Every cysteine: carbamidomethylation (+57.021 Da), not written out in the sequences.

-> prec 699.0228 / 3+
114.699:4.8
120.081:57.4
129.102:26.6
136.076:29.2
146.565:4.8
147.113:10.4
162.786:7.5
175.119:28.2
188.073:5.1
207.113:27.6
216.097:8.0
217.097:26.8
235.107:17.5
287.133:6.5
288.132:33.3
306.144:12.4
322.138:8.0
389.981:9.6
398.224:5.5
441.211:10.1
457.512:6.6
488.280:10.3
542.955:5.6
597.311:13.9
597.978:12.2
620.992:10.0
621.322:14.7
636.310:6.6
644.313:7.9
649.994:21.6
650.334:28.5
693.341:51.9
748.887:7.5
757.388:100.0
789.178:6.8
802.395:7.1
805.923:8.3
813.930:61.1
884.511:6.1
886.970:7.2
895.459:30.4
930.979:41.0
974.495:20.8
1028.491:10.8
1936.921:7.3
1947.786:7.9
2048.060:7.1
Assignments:
| m/z | ion |
|---|---|
| 175.12 | y1 |
| 488.28 | y4 |
| 1028.49 | y9 |
| 693.34 | y12++ |
| 757.39 | y13++ |
| 813.93 | y14++ |
| 895.46 | y15++ |
| 597.31 | y15+++ |
| 930.98 | y16++ |
| 620.99 | y16+++ |
| 974.50 | y17++ |
| 649.99 | y17+++ |
| 235.11 | b2 |
| 306.14 | b3 |
| 287.13 | y2-NH3 |
| 217.10 | b2-H2O |
| 288.13 | b3-H2O |
| 207.11 | a2 |
| 322.14 | internal SAY |
| 120.08 | Imm-F |
| 136.08 | Imm-Y |
| 621.32 | y16+++ 13C |
| 650.33 | y17+++ 13C |
Leading candidate: FSAYIKNSRPEANEALER
ID confidence: firm, 99%
Modifications: none | Elemental formula: C91H143N27O30 | Calculated mass: 2094.0494 Da | Intensity explained: 77% | Taxon: Homo sapiens | Precursor neutral mass: 2094.047 Da

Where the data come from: The origin of the sample is Homo sapiens. The sample was digested using trypsin. Instrument: Orbitrap Exploris 240 (fragmentation by HCD).